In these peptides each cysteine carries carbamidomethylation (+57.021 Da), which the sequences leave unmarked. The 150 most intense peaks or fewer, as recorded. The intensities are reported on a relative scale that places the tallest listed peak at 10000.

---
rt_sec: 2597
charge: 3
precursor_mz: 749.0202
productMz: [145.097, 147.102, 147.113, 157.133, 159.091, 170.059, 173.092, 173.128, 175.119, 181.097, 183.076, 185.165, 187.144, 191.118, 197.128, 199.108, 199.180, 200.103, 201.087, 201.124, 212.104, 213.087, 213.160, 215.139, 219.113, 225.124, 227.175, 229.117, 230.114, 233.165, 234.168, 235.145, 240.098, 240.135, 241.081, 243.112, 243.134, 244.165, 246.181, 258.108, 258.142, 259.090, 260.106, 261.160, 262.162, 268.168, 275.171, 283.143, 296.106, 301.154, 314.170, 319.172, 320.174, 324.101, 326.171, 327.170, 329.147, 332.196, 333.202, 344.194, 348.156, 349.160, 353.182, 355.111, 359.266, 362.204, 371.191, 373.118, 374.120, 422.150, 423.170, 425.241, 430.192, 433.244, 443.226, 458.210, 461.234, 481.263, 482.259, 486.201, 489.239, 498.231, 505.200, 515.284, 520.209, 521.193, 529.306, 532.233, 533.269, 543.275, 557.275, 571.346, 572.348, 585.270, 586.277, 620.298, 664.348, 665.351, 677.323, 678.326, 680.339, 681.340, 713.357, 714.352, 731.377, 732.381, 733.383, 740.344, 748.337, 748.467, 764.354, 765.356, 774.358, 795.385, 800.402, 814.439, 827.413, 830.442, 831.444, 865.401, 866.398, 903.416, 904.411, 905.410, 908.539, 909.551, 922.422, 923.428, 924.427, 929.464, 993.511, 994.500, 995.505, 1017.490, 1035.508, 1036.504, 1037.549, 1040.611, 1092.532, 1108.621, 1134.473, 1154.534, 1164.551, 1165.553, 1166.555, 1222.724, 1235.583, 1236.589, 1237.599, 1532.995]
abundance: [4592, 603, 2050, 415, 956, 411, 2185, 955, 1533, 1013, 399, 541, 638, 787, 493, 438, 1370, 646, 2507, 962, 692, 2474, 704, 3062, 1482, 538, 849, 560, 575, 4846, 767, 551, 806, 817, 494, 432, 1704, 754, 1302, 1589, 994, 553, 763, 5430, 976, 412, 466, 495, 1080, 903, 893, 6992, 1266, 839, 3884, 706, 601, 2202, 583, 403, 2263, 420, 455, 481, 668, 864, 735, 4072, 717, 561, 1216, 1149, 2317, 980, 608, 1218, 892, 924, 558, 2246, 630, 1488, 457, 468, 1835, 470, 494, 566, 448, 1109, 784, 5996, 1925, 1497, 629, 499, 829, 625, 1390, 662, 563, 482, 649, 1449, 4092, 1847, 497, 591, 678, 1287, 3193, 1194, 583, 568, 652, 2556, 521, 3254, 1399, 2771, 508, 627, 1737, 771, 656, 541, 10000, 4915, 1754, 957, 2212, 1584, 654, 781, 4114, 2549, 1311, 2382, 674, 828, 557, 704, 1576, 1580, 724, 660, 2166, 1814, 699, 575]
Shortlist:
1. TAQEIKEEYCYVCPDIVK 99%
Modifications: only the fixed ones
Monoisotopic mass: 2244.0443 Da
Error: -2.4 ppm
Matched intensity: 28%
Bond coverage: 14 of 17
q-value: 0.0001
From protein: Actin-related protein 3 (MMYC01_200736, A0A175WFZ8)
Location: 245-262
Species: Madurella mycetomatis
Neutral mass: 2244.039 Da
Order taken from the database: T1-A2, K6-E7, P14-D15
Fragment annotation: 145.097 -> a2, 147.113 -> y1, 173.092 -> b2, 246.181 -> y2, 283.143 -> b3-H2O, 301.154 -> b3, 326.171 -> internal-PDI, 329.147 -> internal-AQE, 353.182 -> internal-QEI-H2O, 359.266 -> y3, 371.191 -> internal-QEI, 373.118 -> internal-CPD, 374.120 -> internal-CPD 13C, 423.170 -> internal-CYV, 425.241 -> internal-PDIV, 430.192 -> b4, 486.201 -> internal-CPDI, 515.284 -> a5, 543.275 -> b5, 571.346 -> y5, 572.348 -> y5 13C, 713.357 -> y6-H2O, 714.352 -> y6-NH3, 731.377 -> y6, 732.381 -> y6 13C, 733.383 -> y6 13C2, 800.402 -> b7, 830.442 -> y7, 831.444 -> y7 13C, 929.464 -> b8, 993.511 -> y8, 1092.532 -> b9

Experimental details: The analysed material came from Madurella mycetomatis. Proteolysis was carried out with trypsin. MS2 spectra: HCD, acquired on Q Exactive.